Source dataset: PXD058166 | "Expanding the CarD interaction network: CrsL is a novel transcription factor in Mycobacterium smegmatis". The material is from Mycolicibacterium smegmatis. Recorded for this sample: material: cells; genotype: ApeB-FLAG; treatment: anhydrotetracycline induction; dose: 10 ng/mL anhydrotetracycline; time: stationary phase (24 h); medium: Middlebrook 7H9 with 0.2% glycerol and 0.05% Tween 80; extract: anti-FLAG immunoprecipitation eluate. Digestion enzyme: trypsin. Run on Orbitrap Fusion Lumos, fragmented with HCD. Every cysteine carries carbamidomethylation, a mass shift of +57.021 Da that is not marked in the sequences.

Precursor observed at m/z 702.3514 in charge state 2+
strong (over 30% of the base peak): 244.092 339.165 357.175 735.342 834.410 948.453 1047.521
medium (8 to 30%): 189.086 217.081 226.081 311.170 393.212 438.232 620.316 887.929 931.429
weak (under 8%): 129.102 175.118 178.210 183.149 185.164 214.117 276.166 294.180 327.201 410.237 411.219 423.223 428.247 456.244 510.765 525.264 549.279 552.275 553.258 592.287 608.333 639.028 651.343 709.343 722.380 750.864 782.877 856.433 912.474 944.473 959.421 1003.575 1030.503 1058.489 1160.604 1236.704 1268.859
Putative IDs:
1) ENLVNVDACITR | 0.99
Molecular formula: C57H98N18O21S | Calculated monoisotopic mass: 1402.6875 Da | Precursor error: +0.6 ppm | Explained intensity: 76% | Backbone bonds with an ion: 9 of 11 | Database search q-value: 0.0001 | Observed mass: 1402.688 Da
Marked peaks:
175.118,y1
276.166,y2
549.279,y4
620.316,y5
735.342,y6
834.410,y7
948.453,y8
1047.521,y9
1160.604,y10
244.092,b2
357.175,b3
456.244,b4
931.429,y8-NH3
1030.503,y9-NH3
226.081,b2-H2O
339.165,b3-H2O
438.232,b4-H2O
552.275,b5-H2O
553.258,b5-NH3
651.343,b6-H2O
428.247,a4
214.117,int. VN
327.201,int. NLV